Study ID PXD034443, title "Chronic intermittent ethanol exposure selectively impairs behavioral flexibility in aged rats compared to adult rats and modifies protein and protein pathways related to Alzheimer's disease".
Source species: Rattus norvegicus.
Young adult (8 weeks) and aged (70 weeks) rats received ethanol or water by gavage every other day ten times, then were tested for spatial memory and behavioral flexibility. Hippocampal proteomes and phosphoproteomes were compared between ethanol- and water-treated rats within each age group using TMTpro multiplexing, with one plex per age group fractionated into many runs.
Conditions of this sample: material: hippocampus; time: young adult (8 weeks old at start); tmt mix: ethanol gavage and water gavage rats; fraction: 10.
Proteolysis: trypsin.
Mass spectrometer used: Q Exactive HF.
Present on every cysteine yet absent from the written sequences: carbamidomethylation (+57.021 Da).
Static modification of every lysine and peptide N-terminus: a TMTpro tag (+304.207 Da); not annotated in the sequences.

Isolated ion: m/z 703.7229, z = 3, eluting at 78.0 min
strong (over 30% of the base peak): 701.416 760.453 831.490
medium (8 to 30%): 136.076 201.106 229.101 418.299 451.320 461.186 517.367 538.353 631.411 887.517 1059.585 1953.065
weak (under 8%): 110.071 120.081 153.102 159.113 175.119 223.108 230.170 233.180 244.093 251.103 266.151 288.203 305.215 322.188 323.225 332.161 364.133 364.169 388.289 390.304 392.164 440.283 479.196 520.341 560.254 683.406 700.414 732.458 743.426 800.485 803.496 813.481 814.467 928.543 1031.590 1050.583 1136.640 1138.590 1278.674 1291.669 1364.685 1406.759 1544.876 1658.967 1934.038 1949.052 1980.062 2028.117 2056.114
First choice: LVNEAPMYSVYSK
Est. probability: 99%
Modifications: only the fixed ones
Formula: C84[13C]14H155N17[15N]4O27S
Precursor mass error: -0.2 ppm
Share of listed intensity explained: 81%
Bond coverage: 12 of 12
Source protein: Signal transducing adapter molecule 2 (Stam2, Q5XHY7)
Position in protein: 364-376
Species: Rattus norvegicus
Order not fixed by the main ion series: none
Explained peaks: imm Y (136.076) | internal-PM-CO (201.106) | internal-YS-CO (223.108) | internal-PM (229.101) | internal-NE (244.093) | internal-YS (251.103) | intact tag (305.215) | a(1)+ (390.304) | internal-PMY (392.164) | b(1)+ (418.299) | y(1)+ (451.320) | internal-PMYS (479.196) | b(2)+ (517.367) | y(2)-H2O+ (520.341) | y(2)+ (538.353) | b(3)+ (631.411) | y(3)-H2O+ (683.406) | y(3)+ (701.416) | a(4)+ (732.458) | b(4)-NH3+ (743.426) | b(4)+ (760.453) | y(4)+ (800.485) | a(5)+ (803.496) | b(5)-H2O+ (813.481) | b(5)-NH3+ (814.467) | b(5)+ (831.490) | y(5)+ (887.517) | b(6)+ (928.543) | a(7)+ (1031.590) | y(6)+ (1050.583) | b(7)+ (1059.585) | y(8)+ (1278.674) | b(9)-H2O+ (1291.669)